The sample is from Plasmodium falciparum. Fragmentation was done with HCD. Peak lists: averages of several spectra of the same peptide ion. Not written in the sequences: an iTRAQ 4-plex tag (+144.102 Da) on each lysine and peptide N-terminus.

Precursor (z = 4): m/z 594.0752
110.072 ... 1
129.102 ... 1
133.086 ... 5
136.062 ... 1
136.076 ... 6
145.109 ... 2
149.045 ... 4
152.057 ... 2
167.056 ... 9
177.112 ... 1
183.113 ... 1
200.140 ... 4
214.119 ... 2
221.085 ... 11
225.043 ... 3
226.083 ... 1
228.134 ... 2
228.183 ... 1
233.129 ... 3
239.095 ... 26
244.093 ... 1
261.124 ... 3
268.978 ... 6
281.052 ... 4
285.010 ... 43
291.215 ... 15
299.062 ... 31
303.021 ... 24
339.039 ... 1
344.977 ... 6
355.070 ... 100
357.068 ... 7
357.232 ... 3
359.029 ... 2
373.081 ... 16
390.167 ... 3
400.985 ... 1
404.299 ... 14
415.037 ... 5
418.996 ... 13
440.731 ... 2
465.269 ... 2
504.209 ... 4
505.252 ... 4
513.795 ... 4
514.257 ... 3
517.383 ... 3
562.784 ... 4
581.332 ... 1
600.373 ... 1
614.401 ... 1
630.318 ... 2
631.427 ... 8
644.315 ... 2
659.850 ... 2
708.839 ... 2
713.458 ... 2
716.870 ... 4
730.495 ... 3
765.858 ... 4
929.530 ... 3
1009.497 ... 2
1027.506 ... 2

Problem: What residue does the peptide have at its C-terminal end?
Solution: Lysine (K)

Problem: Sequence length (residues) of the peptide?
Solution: Peptide length = 16 residues.

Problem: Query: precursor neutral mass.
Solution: M = (m/z − 1.00728) × 4 = 2372.272 Da.

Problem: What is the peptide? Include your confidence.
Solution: KNS[Phospho]LSEPYENIVNILK
Assignment confidence: good
Other candidates: KNSLS[Phospho]EPYENIVNILK (speculative)

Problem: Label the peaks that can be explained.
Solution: 291.22 (y1), 404.30 (y2), 631.43 (y4), 136.08 (imm. Y), 716.87 (b10-H3PO4^2), 504.21 (int(PYEN)), 562.78 (b7^2), 505.25 (b6-H2O^2), 765.86 (b10^2), 513.80 (b7-H3PO4^2), 929.53 (b6-H3PO4), 514.26 (b6^2), 517.38 (y3), 357.23 (b4-H3PO4^2), 390.17 (int(EPY)), 730.50 (y5), 708.84 (b9^2), 1027.51 (b6), 644.32 (b8^2), 659.85 (b9-H3PO4^2), 713.46 (b4-H3PO4), 465.27 (b6-H3PO4^2), 440.73 (b5-H2O^2), 145.11 (intact tag), 1009.50 (b6-H2O), 600.37 (b3-H3PO4), 614.40 (y4-NH3)